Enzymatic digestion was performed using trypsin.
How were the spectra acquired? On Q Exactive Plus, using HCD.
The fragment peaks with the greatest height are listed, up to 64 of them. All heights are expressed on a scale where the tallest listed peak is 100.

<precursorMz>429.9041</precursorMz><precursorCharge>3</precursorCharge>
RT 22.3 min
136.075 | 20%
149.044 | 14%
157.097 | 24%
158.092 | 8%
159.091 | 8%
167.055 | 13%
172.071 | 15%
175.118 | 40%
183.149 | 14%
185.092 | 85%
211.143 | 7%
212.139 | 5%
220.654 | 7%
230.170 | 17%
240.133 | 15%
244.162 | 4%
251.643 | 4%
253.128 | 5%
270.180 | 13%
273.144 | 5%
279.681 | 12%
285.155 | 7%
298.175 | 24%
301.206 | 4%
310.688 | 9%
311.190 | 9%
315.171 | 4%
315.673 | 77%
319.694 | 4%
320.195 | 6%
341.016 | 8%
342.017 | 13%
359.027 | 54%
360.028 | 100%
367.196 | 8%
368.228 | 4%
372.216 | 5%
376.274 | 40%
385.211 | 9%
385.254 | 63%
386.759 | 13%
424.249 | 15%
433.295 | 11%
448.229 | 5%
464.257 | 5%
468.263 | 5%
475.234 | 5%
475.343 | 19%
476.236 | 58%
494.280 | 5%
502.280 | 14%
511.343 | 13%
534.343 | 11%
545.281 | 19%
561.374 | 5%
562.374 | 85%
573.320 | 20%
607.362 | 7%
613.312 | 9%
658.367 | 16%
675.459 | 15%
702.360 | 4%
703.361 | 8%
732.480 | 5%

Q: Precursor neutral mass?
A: 1286.690 Da. Working: subtract the proton mass 1.00728 from the m/z, then multiply by 3.

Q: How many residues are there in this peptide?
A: 8 amino acid residues.

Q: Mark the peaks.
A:
315.673,b3 2+
175.118,y1
545.281,y4
230.170,cleaved tag
658.367,y5
613.312,b3-NH3
158.092,y1-NH3
159.091,W immonium
448.229,y3
372.216,b4 2+
464.257,b6 2+
273.144,y4 2+

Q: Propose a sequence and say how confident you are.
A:
#1 (+229.16)-REDLPSWR	99%

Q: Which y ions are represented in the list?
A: y1, y3, y4 and y5.

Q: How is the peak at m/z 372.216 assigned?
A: The ion observed at m/z 372.216 is b4 2+. It represents the first 4 residues (REDL), charge 2+.

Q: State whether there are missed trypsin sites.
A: Number missed: 1, directly after R1.

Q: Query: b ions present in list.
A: b3, b4 and b6.